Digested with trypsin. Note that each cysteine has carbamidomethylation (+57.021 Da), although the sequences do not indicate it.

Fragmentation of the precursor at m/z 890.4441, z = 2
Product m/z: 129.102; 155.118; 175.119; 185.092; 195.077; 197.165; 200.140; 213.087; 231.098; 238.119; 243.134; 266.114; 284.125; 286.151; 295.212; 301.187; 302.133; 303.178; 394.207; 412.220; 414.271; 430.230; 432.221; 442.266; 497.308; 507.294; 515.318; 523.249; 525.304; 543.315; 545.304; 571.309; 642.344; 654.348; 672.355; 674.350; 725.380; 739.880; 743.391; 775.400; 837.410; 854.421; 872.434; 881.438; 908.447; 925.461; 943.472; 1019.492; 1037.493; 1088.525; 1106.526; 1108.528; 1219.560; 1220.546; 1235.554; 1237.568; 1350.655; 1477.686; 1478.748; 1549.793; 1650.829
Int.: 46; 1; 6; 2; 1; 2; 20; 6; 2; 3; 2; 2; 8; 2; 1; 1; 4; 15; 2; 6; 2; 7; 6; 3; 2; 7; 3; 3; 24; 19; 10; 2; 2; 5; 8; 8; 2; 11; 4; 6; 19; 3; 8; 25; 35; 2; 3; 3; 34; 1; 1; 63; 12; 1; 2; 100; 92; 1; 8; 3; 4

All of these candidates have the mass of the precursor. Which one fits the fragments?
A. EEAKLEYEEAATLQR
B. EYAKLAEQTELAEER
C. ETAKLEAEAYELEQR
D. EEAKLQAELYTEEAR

Result: C, ETAKLEAEAYELEQR. Series b and y, matched ions: 5 for A, 3 for B, 26 for C and 4 for D.

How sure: 0.99
Peak labels: 1237.568 y10, 1350.655 y11, 1108.528 y9, 908.447 y7, 1037.493 y8, 881.438 precursor-18^2, 525.304 b5-18, 200.140 internal AK, 837.410 y6, 543.315 b5, 303.178 y2, 1219.560 y10-18, 739.880 y12^2, 545.304 y4, 672.355 b6, 674.350 y5, 284.125 b3-18, 1478.748 y12, 872.434 b8, 430.230 b4, 213.087 b2-18, 775.400 y13^2, 432.221 y3, 175.119 y1, 412.220 b4-18, 654.348 b6-18, 743.391 b7, 302.133 b3, 1650.829 y14, 1549.793 y13, 515.318 a5, 1019.492 y8-18, 442.266 internal AKLE, 854.421 b8-18, 943.472 b9, 725.380 b7-18, 231.098 b2, 243.134 internal LE, 286.151 y2-17, 925.461 b9-18, 414.271 internal TAKL, 301.187 internal TAK, 1106.526 b10, 1088.525 b10-18, 1220.546 y10-17, 1477.686 b13